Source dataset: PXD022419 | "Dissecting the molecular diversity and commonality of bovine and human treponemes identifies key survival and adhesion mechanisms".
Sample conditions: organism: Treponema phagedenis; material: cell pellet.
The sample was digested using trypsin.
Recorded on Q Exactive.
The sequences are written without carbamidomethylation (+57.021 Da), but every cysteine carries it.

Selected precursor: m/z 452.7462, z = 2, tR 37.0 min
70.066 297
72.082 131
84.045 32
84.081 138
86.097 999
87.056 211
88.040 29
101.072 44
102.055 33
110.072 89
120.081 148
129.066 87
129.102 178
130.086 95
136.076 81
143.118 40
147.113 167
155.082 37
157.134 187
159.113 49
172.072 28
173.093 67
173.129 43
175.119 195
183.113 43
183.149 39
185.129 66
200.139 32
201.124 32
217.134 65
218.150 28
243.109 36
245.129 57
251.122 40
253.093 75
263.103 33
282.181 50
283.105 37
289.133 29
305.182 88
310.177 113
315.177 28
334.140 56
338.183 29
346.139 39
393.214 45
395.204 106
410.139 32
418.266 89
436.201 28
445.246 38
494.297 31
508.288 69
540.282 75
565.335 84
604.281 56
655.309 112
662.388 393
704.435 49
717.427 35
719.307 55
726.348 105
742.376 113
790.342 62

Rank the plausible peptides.
AGNPFLSAK
Confidence in the match: 90%
Other contenders: none close

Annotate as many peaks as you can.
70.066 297 imm(P)
72.082 131 none
84.045 32 none
84.081 138 imm(K-NH3)
86.097 999 imm(L/I)
87.056 211 imm(N)
88.040 29 none
101.072 44 a2
102.055 33 none
110.072 89 none
120.081 148 imm(F)
129.066 87 b2
129.102 178 y1-H2O
130.086 95 y1-NH3
136.076 81 none
143.118 40 none
147.113 167 y1
155.082 37 none
157.134 187 none
159.113 49 none
172.072 28 GN internal
173.093 67 none
173.129 43 none
175.119 195 none
183.113 43 none
183.149 39 none
185.129 66 none
200.139 32 y2-H2O
201.124 32 y2-NH3
217.134 65 PF-CO internal
218.150 28 y2
243.109 36 b3
245.129 57 PF internal
251.122 40 none
253.093 75 none
263.103 33 none
282.181 50 none
283.105 37 none
289.133 29 none
305.182 88 y3
310.177 113 none
315.177 28 none
334.140 56 none
338.183 29 none
346.139 39 none
393.214 45 none
395.204 106 none
410.139 32 none
418.266 89 y4
436.201 28 none
445.246 38 PFLS internal
494.297 31 none
508.288 69 none
540.282 75 none
565.335 84 y5
604.281 56 none
655.309 112 none
662.388 393 y6
704.435 49 none
717.427 35 none
719.307 55 none
726.348 105 none
742.376 113 none
790.342 62 none

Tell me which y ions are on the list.
y1, y2, y3, y4, y5 and y6.